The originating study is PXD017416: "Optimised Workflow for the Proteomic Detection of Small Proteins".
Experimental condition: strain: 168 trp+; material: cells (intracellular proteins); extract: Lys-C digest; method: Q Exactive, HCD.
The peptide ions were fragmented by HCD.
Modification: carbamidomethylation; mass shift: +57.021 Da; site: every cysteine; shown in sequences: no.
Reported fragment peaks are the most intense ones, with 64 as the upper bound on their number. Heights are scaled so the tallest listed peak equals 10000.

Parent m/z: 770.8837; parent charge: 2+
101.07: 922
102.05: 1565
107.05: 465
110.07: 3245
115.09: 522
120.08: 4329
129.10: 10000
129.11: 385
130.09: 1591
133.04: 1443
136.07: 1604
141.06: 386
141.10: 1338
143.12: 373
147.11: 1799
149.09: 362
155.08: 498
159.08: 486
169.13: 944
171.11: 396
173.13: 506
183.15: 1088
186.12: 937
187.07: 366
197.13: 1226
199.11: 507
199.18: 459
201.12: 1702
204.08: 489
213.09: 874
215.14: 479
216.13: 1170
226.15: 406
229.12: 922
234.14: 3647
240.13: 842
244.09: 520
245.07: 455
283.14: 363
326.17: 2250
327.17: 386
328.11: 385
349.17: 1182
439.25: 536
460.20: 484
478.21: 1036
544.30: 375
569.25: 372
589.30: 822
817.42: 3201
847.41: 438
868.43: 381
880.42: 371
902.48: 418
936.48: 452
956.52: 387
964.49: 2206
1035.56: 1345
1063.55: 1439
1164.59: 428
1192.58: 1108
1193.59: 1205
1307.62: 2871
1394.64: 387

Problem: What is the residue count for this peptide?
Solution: It contains 13 residues.

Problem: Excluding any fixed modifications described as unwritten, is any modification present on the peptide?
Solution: Nope.

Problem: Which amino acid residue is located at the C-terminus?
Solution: Lysine (K).

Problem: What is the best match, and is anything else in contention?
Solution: GFIRDVEFVEDSK
Confidence in the match: 99%

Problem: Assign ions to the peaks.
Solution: 102.05 -> E immonium, 120.08 -> F immonium, 129.10 -> y1-H2O, 129.11 -> R immonium, 130.09 -> y1-NH3, 147.11 -> y1, 216.13 -> y2-H2O, 234.14 -> y2, 349.17 -> y3, 460.20 -> y4-H2O, 478.21 -> y4, 589.30 -> b5, 817.42 -> b7, 936.48 -> a8, 964.49 -> b8, 1035.56 -> a9, 1063.55 -> b9, 1164.59 -> a10, 1192.58 -> b10, 1193.59 -> b10 13C, 1307.62 -> b11, 1394.64 -> b12

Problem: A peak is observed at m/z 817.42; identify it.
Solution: Ion b7 is the peak at m/z 817.42: the first 7 residues (GFIRDVE), charge 1+.

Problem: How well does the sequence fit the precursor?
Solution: The mass error is -2.6 ppm, as the calculated m/z is 770.8857.

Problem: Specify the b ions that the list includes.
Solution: b5, b7, b8, b9, b10, b11 and b12.

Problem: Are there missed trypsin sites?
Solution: 1 missed, following R4.